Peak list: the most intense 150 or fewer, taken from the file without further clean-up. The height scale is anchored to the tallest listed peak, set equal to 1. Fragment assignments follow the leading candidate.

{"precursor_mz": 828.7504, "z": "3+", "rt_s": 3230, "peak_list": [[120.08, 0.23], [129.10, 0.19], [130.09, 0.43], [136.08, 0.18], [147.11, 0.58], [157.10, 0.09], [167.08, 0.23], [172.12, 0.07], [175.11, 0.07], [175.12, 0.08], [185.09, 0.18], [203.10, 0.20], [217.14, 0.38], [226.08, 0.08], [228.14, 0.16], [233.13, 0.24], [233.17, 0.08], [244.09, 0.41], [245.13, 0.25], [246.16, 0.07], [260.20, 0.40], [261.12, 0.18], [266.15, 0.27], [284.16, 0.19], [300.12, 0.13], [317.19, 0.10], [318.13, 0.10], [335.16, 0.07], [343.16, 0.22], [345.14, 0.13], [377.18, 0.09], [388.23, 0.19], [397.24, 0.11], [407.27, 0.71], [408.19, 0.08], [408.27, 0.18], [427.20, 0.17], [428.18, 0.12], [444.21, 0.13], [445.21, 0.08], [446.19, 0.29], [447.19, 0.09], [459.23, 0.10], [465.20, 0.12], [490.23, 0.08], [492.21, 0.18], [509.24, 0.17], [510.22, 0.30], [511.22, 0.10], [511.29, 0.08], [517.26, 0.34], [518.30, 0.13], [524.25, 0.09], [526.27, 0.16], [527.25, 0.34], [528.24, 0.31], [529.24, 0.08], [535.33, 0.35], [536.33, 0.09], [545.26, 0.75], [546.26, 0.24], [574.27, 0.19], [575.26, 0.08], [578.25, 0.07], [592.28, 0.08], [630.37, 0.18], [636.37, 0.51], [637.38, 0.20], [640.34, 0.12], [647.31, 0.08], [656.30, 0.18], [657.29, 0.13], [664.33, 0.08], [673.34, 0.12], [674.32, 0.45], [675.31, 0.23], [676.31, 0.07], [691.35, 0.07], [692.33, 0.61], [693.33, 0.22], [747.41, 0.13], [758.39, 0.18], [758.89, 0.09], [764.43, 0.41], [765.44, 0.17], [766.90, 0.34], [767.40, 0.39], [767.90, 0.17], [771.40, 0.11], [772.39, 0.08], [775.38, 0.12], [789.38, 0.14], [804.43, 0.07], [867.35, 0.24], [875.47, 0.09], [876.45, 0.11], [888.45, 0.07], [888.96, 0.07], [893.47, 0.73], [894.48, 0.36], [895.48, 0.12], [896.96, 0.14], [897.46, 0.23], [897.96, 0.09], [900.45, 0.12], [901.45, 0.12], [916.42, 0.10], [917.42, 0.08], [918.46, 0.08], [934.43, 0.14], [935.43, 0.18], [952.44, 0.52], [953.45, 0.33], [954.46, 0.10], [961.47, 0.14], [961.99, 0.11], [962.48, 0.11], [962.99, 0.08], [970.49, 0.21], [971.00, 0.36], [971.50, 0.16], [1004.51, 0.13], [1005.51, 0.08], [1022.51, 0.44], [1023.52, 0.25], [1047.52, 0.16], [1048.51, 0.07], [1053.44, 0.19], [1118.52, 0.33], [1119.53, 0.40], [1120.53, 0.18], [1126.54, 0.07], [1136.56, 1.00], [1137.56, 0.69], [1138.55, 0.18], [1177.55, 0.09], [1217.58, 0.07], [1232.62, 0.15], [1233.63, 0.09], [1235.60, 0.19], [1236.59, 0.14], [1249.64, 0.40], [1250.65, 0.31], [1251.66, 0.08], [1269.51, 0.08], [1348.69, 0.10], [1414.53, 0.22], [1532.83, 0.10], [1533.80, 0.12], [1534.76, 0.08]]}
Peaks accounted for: immonium F 120.08, y1-H2O 129.10, y1-NH3 130.09, immonium Y 136.08, y1 147.11, a2 175.11, b2-H2O 185.09, b2 203.10, QV internal 228.14, PY-CO internal 233.13, DQ internal 244.09, y2 260.20, PY internal 261.12, PSV-H2O internal 266.15, PSV internal 284.16, b3-H2O 300.12, b3 318.13, DQV internal 343.16, TDQ internal 345.14, TQF internal 377.18, PSVL internal 397.24, y3 407.27, FPY internal 408.19, y3 13C 408.27, b4-H2O 428.18, TDQV internal 444.21, PYPS internal 445.21, b4 446.19, DQVF internal 490.23, PSVLN internal 511.29, a5 517.26, y4-NH3 518.30, b5-H2O 527.25, y4 535.33, y4 13C 536.33, b5 545.26, b5 13C 546.26, y5 636.37, y5 13C 637.38, a6 664.33, b6-H2O 674.32, b6 692.33, b6 13C 693.33, y6-NH3 747.41, y13-NH3^2 758.39, y13-NH3^2 13C 758.89, y6 764.43, y6 13C 765.44, y13^2 766.90, y13^2 13C 767.40, y13^2 13C2 767.90, b7 789.38, y7-H2O 875.47, y7-NH3 876.45, y15-NH3^2 888.45, y15-NH3^2 13C 888.96, y7 893.47, y7 13C 894.48, y7 13C2 895.48, y15^2 896.96, y15^2 13C 897.46, y15^2 13C2 897.96, b8-H2O 934.43, b8 952.44, b8 13C 953.45, b8 13C2 954.46, y16^2 970.49, y16^2 13C 971.00, y16^2 13C2 971.50, y8-H2O 1004.51, y8-H2O 13C 1005.51, y8 1022.51, y8 13C 1023.52, b10-H2O 1118.52, y9-NH3 1119.53, y9-NH3 13C 1120.53, y9 1136.56, y9 13C 1137.56, b11-H2O 1217.58, y10-NH3 1232.62, y10-NH3 13C 1233.63, b11 1235.60, b11 13C 1236.59, y10 1249.64, y10 13C 1250.65, y10 13C2 1251.66, b12 1348.69
Peptide: TTDQVFPYPSVLNEEQTQFLK - 0.99
PTMs: none; Formula: C113H170N26O37; Precursor error: +3.0 ppm; Intensity explained: 72%; Backbone bonds with an ion: 17 of 20; Protein match: Very long-chain specific acyl-CoA dehydrogenase, mitochondrial (ACADVL, P49748); Location: 83-103; Taxon: Homo sapiens; Order not shown by the fragments: P9-V11

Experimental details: Origin (species): Homo sapiens. MS2 fragmentation method: HCD.